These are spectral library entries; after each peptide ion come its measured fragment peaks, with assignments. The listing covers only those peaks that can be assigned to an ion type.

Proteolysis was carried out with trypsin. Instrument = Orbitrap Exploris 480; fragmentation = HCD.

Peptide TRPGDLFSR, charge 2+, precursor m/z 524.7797
112.087 100 imm R-NH3
120.081 322 imm F
158.092 127 y1-NH3+
175.119 459 y1+
241.129 608 b2-NH3+
245.123 114 y2-NH3+
258.156 310 b2+
396.205 202 y7++
515.777 199 precursor-H2O++
516.271 224 precursor-NH3++
522.303 419 y4+
527.256 425 b5+
640.346 104 b6+
791.404 999 y7+
874.446 91 b8+
P(correct): 98%

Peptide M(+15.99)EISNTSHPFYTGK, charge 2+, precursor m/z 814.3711
129.102 318 y1-H2O+
147.113 141 y1+
204.134 264 y2+
213.086 89 b2-CH4SO+
249.090 265 a2+
259.074 145 b2-H2O+
277.085 638 b2+
305.181 323 y3+
326.171 108 b3-CH4SO+
362.173 93 a3+
390.169 642 b3+
416.213 171 y7-H2O++
468.244 185 y4+
477.200 73 b4+
615.315 73 y5+
619.793 114 y11++
676.335 242 y12++
712.365 999 y6+
782.375 663 precursor-CH4SO++
805.371 175 precursor-H2O++
805.867 221 precursor-NH3++
831.414 62 y7-H2O+
849.423 171 y7+
852.384 83 b8-CH4SO+
888.384 79 a8+
898.370 105 b8-H2O+
916.380 192 b8+
936.456 253 y8+
1037.502 223 y9+
1151.547 249 y10+
1160.504 65 b10+
1220.574 85 y11-H2O+
1221.560 108 y11-NH3+
1238.578 925 y11+
1323.567 92 b11+
1351.662 289 y12+
P(correct): 99%

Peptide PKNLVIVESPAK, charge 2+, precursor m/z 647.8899
129.102 294 y1-H2O+
147.112 73 y1+
201.123 999 y2-NH3+
226.154 145 b2+
315.202 57 y3+
402.235 53 y4+
552.351 53 b5+
599.370 55 y11++
743.430 142 y7+
842.497 131 y8+
955.583 75 y9+
1069.622 228 y10+
P(correct): 99%

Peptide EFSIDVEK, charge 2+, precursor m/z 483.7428
102.055 223 a1+
120.081 999 imm F
129.102 710 y1-H2O+
130.086 205 y1-NH3+
147.113 490 y1+
249.123 459 a2+
258.144 322 y2-H2O+
259.108 147 b2-H2O+
276.155 330 y2+
316.150 155 internal SID
346.138 114 b3-H2O+
375.225 187 y3+
490.250 963 y4+
603.334 310 y5+
690.366 963 y6+
P(correct): 99%

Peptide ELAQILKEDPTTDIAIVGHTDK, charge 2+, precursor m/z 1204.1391
110.071 50 imm H
129.102 59 y1-H2O+
200.102 66 internal AQ
243.133 61 b2+
313.186 85 internal LAQ
363.186 71 y3+
424.218 77 b4-H2O+
442.229 246 b4+
500.243 109 y4+
527.321 61 a5+
537.301 72 b5-H2O+
538.291 52 b5-NH3+
555.313 296 b5+
557.266 391 y5+
656.335 281 y6+
668.397 152 b6+
769.418 115 y7+
796.495 50 b7+
840.454 115 y8+
870.440 61 y16++
907.524 62 b8-H2O+
925.533 222 b8+
926.986 80 y17++
953.540 172 y9+
983.525 54 y18++
1022.548 69 b9-H2O+
1023.547 105 b9-NH3+
1040.559 615 b9+
1068.567 44 y10+
1073.582 47 b20++
1074.075 78 y20-H2O++
1074.558 44 y20-NH3++
1083.083 79 y20++
1131.092 155 b21++
1169.615 42 y11+
1195.131 576 precursor-H2O++
1195.632 999 precursor-NH3++
1349.701 45 y13-H2O+
1367.715 680 y13+
1454.736 79 b13+
1482.741 237 y14+
1593.775 52 y15-H2O+
1611.785 277 y15+
1638.868 42 b15+
1739.893 193 y16+
1751.952 78 b16+
1851.014 80 b17+
1852.972 168 y17+
P(correct): 99%